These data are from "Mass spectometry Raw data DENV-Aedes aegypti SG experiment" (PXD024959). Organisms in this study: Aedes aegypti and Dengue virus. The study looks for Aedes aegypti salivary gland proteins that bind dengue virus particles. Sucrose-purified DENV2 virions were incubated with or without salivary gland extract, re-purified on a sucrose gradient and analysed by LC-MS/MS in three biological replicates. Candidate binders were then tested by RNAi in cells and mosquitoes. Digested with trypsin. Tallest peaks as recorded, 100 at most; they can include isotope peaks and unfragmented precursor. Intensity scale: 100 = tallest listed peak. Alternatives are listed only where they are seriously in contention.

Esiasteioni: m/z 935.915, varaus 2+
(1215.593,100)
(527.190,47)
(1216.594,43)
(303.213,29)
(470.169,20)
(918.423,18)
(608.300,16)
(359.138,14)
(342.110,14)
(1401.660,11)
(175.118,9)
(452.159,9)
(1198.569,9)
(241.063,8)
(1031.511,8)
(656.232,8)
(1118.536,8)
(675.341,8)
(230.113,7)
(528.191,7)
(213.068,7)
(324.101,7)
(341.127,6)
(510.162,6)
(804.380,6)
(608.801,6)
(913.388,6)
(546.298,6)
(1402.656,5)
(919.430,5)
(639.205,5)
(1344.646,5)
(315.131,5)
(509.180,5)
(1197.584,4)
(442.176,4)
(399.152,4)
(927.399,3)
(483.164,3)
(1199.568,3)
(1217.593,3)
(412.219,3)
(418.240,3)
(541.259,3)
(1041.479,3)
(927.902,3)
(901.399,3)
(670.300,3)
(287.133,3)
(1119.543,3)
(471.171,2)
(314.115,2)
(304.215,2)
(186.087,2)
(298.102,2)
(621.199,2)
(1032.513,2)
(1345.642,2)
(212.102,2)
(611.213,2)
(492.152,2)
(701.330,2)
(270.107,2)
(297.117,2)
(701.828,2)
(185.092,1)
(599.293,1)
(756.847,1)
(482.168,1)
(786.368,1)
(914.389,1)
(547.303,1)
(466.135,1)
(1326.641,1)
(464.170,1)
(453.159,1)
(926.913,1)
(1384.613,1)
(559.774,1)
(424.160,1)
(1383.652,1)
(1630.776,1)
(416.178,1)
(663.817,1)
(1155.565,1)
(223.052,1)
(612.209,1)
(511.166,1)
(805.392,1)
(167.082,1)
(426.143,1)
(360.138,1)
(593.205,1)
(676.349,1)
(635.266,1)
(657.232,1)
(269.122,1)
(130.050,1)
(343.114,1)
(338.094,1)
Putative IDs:
  C[+39.9949]PTQGEPSLNEEQDKR | 0.75
  anything else | 0.25
Measured neutral mass: 1869.815 Da
Peak annotations: 167.082 [int(PS-18)], 175.118 [y1], 185.092 [int(PS)], 186.087 [int(QG)], 212.102 [int(TQ-18)], 213.068 [a2], 223.052 [b2-18], 230.113 [int(TQ)], 241.063 [b2], 269.122 [int(TQG-18)], 287.133 [int(TQG)], 297.117 [int(QGE-18)], 303.213 [y2], 304.215 [y2 isotope], 314.115 [a3], 315.131 [int(QGE)], 324.101 [b3-18], 342.110 [b3], 343.114 [b3 isotope], 412.219 [int(PSLN)], 416.178 [int(TQGE)], 418.240 [y3], 442.176 [a4], 452.159 [b4-18], 453.159 [b4-18 isotope], 470.169 [b4], 471.171 [b4 isotope], 509.180 [b5-18], 510.162 [b5-17], 511.166 [b5-17 isotope], 527.190 [b5], 528.191 [b5 isotope], 541.259 [int(PSLNE)], 546.298 [y4], 547.303 [y4 isotope], 559.774 [y9^2], 599.293 [y10-18^2], 608.300 [y10^2], 608.801 [y10^2 isotope], 639.205 [b6-17], 656.232 [b6], 657.232 [b6 isotope], 663.817 [y11-18^2], 670.300 [int(PSLNEE)], 675.341 [y5], 676.349 [y5 isotope], 701.330 [y12^2], 701.828 [y12^2 isotope], 756.847 [y13-17^2], 786.368 [y6-18], 804.380 [y6], 901.399 [y7-17], 918.423 [y7], 919.430 [y7 isotope], 926.913 [precursor-18^2], 927.399 [precursor-17^2], 927.902 [precursor-17^2 isotope], 1031.511 [y8], 1032.513 [y8 isotope], 1118.536 [y9], 1119.543 [y9 isotope], 1197.584 [y10-18], 1198.569 [y10-17], 1199.568 [y10-17 isotope], 1215.593 [y10], 1216.594 [y10 isotope], 1217.593 [y10 2nd isotope], 1344.646 [y11], 1345.642 [y11 isotope], 1383.652 [y12-18], 1401.660 [y12], 1402.656 [y12 isotope], 1630.776 [y14]